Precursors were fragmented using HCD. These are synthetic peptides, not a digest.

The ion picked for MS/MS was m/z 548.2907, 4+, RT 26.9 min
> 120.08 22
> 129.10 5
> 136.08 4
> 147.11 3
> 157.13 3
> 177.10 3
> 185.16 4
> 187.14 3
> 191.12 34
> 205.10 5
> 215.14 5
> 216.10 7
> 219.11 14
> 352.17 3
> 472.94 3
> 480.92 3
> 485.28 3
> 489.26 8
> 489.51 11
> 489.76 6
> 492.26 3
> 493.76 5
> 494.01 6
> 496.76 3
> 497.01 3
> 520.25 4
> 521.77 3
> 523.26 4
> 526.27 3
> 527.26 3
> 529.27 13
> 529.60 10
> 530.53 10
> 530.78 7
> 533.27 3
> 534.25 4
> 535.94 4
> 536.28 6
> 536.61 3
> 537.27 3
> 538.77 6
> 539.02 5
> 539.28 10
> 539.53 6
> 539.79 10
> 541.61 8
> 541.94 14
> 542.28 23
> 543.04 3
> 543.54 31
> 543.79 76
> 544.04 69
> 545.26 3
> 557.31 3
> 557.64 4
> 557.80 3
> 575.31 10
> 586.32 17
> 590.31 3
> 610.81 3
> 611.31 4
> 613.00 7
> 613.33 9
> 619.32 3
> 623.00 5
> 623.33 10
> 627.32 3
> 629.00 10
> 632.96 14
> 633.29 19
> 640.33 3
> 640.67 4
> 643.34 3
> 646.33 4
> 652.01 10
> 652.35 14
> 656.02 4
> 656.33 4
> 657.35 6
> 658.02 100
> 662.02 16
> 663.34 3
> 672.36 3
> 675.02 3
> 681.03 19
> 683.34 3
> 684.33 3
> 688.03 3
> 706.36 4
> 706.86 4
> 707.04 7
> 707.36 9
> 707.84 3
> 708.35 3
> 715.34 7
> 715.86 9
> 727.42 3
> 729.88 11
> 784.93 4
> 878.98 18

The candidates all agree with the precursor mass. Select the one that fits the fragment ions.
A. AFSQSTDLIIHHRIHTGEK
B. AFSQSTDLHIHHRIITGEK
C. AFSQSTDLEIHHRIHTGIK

Answer: A
Matched b and y ion counts: 13 for A, 11 for B and 11 for C.

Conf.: 99%
Identified fragments: 147.11: y1, 489.26: y8++, 557.80: y9++, 727.42: y12++, 485.28: y12+++, 784.93: y13++, 557.31: y14+++, 629.00: y16+++, 658.02: y17+++, 493.76: y17++++, 707.04: y18+++, 530.53: y18++++, 219.11: b2, 878.98: b15++, 586.32: b15+++, 129.10: y1-H2O, 191.12: a2, 543.79: prec-H2O++++, 544.04: prec-NH3++++, 216.10: int. SQ, 120.08: immonium F, 494.01: y17++++ isotope, 530.78: y18++++ isotope, 557.64: y14+++ isotope